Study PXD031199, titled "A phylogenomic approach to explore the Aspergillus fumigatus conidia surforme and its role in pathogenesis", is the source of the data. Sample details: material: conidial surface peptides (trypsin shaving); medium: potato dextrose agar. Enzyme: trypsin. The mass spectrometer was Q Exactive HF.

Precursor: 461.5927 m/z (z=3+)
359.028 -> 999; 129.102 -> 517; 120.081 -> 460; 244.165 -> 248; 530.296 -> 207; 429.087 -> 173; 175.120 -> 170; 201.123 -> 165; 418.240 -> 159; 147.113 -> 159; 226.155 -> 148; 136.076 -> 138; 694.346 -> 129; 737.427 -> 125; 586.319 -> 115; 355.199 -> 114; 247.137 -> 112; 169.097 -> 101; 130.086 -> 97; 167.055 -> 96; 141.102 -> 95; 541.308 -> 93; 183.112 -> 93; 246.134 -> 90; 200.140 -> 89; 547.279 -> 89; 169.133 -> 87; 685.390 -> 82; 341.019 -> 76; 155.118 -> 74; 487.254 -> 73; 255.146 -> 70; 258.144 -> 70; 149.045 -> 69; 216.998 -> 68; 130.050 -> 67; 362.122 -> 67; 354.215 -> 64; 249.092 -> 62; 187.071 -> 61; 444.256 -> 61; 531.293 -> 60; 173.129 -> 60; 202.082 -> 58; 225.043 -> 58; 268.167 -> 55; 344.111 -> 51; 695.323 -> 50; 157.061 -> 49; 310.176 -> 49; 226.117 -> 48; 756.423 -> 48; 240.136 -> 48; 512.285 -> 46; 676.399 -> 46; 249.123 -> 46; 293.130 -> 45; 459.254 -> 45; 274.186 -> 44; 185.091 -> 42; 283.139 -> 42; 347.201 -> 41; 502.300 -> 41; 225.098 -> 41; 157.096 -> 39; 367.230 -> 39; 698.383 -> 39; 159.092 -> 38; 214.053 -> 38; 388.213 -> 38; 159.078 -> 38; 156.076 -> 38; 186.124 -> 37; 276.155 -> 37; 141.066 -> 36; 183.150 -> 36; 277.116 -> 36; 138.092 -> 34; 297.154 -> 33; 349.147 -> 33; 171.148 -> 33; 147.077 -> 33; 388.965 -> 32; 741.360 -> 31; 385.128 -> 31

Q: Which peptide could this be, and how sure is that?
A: KASTAAPAVVDQPK (prob. 99%)

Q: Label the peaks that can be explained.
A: 129.102 y1-18 | 130.086 y1-17 | 147.113 y1 | 183.112 b2-17 | 200.140 b2 | 226.155 y2-18 | 240.136 int AAP | 244.165 y2 | 268.167 int PAV | 354.215 y3-18 | 355.199 y3-17 | 388.213 b4 | 418.240 y8-18^2+ | 459.254 b5 | 487.254 y4 | 502.300 a6 | 512.285 b6-18 | 530.296 b6 | 586.319 y5 | 685.390 y6 | 698.383 b8 | 756.423 y7

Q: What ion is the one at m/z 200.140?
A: You are looking at b2 at m/z 200.140, which corresponds to the first 2 residues (KA), charge 1+.

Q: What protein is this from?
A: Histone H1 (IFM46972_01954, A0A8H3N7C8, Aspergillus udagawae), residues 202 to 215; number of other genes with the same peptide: 5.

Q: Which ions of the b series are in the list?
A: b2, b4, b5, b6 and b8.

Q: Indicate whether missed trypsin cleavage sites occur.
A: Missed after K1; count 1.